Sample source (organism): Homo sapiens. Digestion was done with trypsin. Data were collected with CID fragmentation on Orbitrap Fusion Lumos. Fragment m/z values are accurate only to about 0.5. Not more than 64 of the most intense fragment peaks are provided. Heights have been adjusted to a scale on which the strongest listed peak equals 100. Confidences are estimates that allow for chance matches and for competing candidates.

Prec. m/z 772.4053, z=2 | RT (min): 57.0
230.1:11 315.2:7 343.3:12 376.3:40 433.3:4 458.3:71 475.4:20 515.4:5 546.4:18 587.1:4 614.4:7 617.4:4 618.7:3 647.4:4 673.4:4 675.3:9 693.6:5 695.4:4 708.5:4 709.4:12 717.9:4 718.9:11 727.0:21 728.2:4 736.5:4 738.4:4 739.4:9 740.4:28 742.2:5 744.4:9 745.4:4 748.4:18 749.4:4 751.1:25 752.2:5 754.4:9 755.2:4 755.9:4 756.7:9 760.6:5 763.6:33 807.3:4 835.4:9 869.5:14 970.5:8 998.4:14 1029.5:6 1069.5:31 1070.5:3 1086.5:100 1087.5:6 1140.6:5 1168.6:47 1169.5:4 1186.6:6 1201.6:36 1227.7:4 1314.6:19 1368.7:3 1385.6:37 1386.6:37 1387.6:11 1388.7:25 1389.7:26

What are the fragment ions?
y1 +K[TMT6plex] (376.3), y2 +V (475.4), y3 +A (546.4), y4 +Y (709.4), y5 +C[Carbamidomethyl] (869.5), y6 +C[Carbamidomethyl] (1029.5), y7 +G (1086.5), y8 +D (1201.6), b1 +[TMT6plex]-L (343.3), b2 +D (458.3), b4 +GC[Carbamidomethyl] (675.3), b5 +C[Carbamidomethyl] (835.4), b6 +Y (998.4), b7 +A (1069.5), b8 +V (1168.6), a1 (315.2), a4 (647.4), a5 (807.3), a6 (970.5), a8 (1140.6), precursor-H2O++ (763.6), b7 iso1 (1070.5), y7 iso1 (1087.5), b8 iso1 (1169.5)

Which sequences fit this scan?
[TMT6plex]-LDGC[Carbamidomethyl]C[Carbamidomethyl]YAVK[TMT6plex]
Assignment confidence: confident

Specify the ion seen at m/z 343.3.
m/z 343.3 corresponds to b1, i.e. the first residue (L), charge 1+.

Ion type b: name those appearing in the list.
b1, b2, b4, b5, b6, b7 and b8.

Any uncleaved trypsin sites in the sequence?
It has none.